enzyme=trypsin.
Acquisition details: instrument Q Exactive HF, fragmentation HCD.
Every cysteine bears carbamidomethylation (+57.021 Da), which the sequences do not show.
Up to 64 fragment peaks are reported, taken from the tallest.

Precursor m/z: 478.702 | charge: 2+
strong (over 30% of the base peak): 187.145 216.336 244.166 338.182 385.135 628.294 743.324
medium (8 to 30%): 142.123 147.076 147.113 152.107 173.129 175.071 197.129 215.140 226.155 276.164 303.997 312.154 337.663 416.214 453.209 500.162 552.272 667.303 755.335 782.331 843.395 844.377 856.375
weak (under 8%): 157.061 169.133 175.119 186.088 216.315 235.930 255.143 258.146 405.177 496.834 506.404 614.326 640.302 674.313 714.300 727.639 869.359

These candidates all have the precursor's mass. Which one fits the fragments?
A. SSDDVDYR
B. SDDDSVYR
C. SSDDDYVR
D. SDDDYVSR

It is A, SSDDVDYR.

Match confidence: 0.99
Labelled peaks: 147.08: a_2+ | 157.06: b_2-H2O+ | 175.07: b_2+ | 175.12: y_1+ | 338.18: y_2+ | 453.21: y_3+ | 552.27: y_4+ | 667.30: y_5+ | 782.33: y_6+ | 869.36: y_7+